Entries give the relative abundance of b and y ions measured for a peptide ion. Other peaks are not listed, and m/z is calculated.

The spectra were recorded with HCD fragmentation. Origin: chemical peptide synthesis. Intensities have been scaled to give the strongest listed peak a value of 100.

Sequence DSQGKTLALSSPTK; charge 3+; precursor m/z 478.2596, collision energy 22
m_z:147.113, int:2.7, ann:y1 / m_z:173.110, int:0.3, ann:y3²⁺
m_z:203.066, int:13.2, ann:b2 / m_z:216.626, int:0.5, ann:y4²⁺
m_z:248.160, int:0.7, ann:y2 / m_z:260.142, int:3.4, ann:y5²⁺
m_z:309.148, int:1.3, ann:b6²⁺ / m_z:316.684, int:21.9, ann:y6²⁺
m_z:331.125, int:3.0, ann:b3 / m_z:345.213, int:12.1, ann:y3
m_z:352.203, int:10.8, ann:y7²⁺ / m_z:365.690, int:6.1, ann:b7²⁺
m_z:388.146, int:1.5, ann:b4 / m_z:401.209, int:19.2, ann:b8²⁺
m_z:408.745, int:1.5, ann:y8²⁺ / m_z:432.245, int:19.9, ann:y4
m_z:457.751, int:7.5, ann:b9²⁺ / m_z:501.267, int:6.8, ann:b10²⁺
m_z:516.241, int:4.6, ann:b5 / m_z:519.277, int:100.0, ann:y5
m_z:523.316, int:1.8, ann:y10²⁺ / m_z:551.827, int:43.6, ann:y11²⁺
m_z:615.856, int:34.2, ann:y12²⁺ / m_z:617.289, int:19.9, ann:b6
m_z:632.361, int:57.7, ann:y6 / m_z:659.372, int:1.4, ann:y13²⁺
m_z:703.398, int:37.4, ann:y7 / m_z:730.373, int:21.4, ann:b7
m_z:801.410, int:41.8, ann:b8 / m_z:816.483, int:2.2, ann:y8
m_z:914.494, int:3.1, ann:b9 / m_z:917.530, int:2.0, ann:y9

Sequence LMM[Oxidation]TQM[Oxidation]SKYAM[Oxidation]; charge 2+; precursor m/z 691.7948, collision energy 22
m_z:166.053, int:88.1, ann:y1 / m_z:237.090, int:34.5, ann:y2
m_z:245.132, int:15.8, ann:b2 / m_z:392.167, int:27.6, ann:b3
m_z:400.154, int:13.2, ann:y3 / m_z:493.215, int:9.4, ann:b4
m_z:528.249, int:9.4, ann:y4 / m_z:569.732, int:100.0, ann:y9²⁺
m_z:573.753, int:6.4, ann:b9²⁺ / m_z:609.272, int:10.4, ann:b10²⁺
m_z:615.281, int:23.7, ann:y5 / m_z:621.273, int:13.8, ann:b5
m_z:635.253, int:42.0, ann:y10²⁺ / m_z:762.316, int:33.6, ann:y6
m_z:768.309, int:7.5, ann:b6 / m_z:855.341, int:7.5, ann:b7
m_z:890.375, int:19.1, ann:y7 / m_z:983.436, int:11.2, ann:b8
m_z:991.422, int:51.6, ann:y8 / m_z:1138.458, int:30.2, ann:y9
m_z:1146.499, int:26.2, ann:b9 / m_z:1217.536, int:53.4, ann:b10

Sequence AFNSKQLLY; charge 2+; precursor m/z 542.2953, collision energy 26
m_z:182.081, int:100.0, ann:y1 / m_z:219.113, int:23.5, ann:b2
m_z:295.165, int:28.1, ann:y2 / m_z:333.156, int:5.2, ann:b3
m_z:338.674, int:4.0, ann:b6²⁺ / m_z:395.216, int:14.5, ann:b7²⁺
m_z:408.249, int:0.8, ann:y3 / m_z:420.188, int:3.8, ann:b4
m_z:433.243, int:2.5, ann:y7²⁺ / m_z:451.758, int:9.0, ann:b8²⁺
m_z:506.777, int:3.6, ann:y8²⁺ / m_z:536.308, int:2.9, ann:y4
m_z:548.283, int:5.4, ann:b5 / m_z:664.403, int:8.2, ann:y5
m_z:676.341, int:22.1, ann:b6 / m_z:751.435, int:14.9, ann:y6
m_z:789.425, int:98.6, ann:b7 / m_z:865.478, int:58.2, ann:y7
m_z:902.509, int:69.6, ann:b8